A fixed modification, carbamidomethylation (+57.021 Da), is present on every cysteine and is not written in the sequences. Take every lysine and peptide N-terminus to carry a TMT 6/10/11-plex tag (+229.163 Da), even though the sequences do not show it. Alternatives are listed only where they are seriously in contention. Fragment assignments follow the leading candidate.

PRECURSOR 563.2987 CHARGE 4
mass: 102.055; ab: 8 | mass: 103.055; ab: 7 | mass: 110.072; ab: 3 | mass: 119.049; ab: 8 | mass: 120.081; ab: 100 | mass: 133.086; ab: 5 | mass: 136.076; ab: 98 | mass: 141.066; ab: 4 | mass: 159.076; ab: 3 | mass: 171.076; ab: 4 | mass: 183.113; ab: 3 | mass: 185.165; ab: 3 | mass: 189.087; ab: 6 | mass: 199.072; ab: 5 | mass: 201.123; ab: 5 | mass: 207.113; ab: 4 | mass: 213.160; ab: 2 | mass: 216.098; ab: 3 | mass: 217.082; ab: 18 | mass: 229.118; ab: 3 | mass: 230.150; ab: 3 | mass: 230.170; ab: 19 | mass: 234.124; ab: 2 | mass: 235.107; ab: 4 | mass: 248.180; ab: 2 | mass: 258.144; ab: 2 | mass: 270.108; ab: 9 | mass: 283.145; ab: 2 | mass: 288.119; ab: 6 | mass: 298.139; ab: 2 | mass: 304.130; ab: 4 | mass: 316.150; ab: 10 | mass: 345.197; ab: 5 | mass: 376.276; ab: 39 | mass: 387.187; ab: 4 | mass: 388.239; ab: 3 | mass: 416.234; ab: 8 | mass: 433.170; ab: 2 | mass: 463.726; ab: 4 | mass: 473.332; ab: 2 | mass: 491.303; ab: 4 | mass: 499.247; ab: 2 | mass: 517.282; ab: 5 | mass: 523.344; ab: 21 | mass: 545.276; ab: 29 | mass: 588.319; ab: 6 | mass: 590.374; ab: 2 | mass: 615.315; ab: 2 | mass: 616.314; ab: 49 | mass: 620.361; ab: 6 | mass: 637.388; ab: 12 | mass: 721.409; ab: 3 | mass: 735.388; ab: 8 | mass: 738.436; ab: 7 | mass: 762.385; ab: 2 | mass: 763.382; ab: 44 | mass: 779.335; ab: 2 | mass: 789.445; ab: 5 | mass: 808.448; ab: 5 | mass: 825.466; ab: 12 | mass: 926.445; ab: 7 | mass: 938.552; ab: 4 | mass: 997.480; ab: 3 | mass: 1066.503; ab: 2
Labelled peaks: Imm-E (102.055) | Imm-F (120.081) | Imm-Y (136.076) | int. AS-H2O (141.066) | int. AS (159.076) | int. ST-H2O (171.076) | int. LS-H2O (183.113) | int. VL-CO (185.165) | int. ST (189.087) | int. SE-H2O (199.072) | int. LS (201.123) | int. YA-CO (207.113) | int. VL (213.160) | int. TN (216.098) | int. SE (217.082) | int. EV (229.118) | intact tag (230.170) | int. YA (235.107) | int. ASE-H2O (270.108) | int. ASE (288.119) | int. SEV-H2O (298.139) | int. SEV (316.150) | b1 (345.197) | y1 (376.276) | int. ASEV (387.187) | a2 (388.239) | b2 (416.234) | a3 (517.282) | y2 (523.344) | b3 (545.276) | a4 (588.319) | b4 (616.314) | y3-NH3 (620.361) | y3 (637.388) | y4-NH3 (721.409) | a5 (735.388) | y4 (738.436) | b5 (763.382) | y5-NH3 (808.448) | y5 (825.466) | b6 (926.445) | y6 (938.552) | b7 (997.480) | b8-H2O (1066.503)
Call: DAEAFYASEVLSTNFK (almost certain)
Calculated monoisotopic mass: 2249.1622 Da | Bonds covered: 13 of 15 | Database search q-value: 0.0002 | Observed mass: 2249.166 Da

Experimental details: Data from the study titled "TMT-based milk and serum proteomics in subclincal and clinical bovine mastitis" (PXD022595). Origin (species): Bos taurus. Recorded for this sample: material: serum. Cleaved with trypsin. Acquisition was done on Q Exactive.